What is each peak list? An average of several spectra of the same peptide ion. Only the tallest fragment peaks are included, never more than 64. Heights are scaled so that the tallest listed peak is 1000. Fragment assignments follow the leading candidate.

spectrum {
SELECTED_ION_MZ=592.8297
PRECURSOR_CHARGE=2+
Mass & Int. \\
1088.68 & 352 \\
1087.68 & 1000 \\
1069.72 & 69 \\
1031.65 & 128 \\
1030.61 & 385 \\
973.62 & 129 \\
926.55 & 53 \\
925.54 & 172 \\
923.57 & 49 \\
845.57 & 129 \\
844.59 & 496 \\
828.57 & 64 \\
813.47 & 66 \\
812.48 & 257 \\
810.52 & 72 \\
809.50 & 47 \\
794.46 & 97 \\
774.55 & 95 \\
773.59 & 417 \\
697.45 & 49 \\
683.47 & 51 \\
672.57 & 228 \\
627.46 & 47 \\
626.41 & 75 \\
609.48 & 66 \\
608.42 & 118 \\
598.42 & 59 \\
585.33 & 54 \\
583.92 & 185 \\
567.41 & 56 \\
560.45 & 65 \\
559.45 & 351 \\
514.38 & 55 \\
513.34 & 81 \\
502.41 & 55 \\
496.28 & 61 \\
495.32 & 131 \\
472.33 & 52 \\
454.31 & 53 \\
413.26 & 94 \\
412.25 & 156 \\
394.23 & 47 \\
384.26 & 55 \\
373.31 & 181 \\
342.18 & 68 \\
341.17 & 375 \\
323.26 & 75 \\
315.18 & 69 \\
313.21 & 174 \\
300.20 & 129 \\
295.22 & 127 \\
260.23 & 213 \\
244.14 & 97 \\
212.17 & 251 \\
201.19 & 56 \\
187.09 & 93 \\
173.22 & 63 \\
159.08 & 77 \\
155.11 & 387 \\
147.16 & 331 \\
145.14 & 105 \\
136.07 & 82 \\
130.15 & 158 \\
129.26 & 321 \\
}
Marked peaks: y_1 (147.16), y_2 (260.23), y_3 (373.31), y_4 (502.41), y_5 (559.45), y_6 (672.57), y_7 (773.59), y_8 (844.59), y_9 (973.62), y_10 (1030.61), y_11 (1087.68), b_2 (155.11), b_3 (212.17), b_4 (341.17), b_5 (412.25), b_6 (513.34), b_7 (626.41), b_8 (683.47), b_9 (812.48), b_10 (925.54), y_1-H2O (129.26), y_11-H2O (1069.72), b_4-H2O (323.26), b_5-H2O (394.23), b_6-H2O (495.32), b_7-H2O (608.42), b_9-H2O (794.46), a_4 (313.21), a_5 (384.26), a_7 (598.42), precursor-H2O^2+ (583.92), y_5 M+1 (560.45), y_7 M+1 (774.55), b_9 M+1 (813.47), y_8 M+1 (845.57), b_10 M+1 (926.55), y_10 M+1 (1031.65), y_11 M+1 (1088.68)
Hits: {"PGGEATLGELLK": 0.99}
Molecular formula: C52H89N13O18 | Monoisotopic mass: 1183.6449 Da | Bond coverage: 11 of 11

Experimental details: Species of origin: Zea mays. Fragmentation was carried out by HCD. Fragment masses are of low resolution, good to about 0.5 m/z.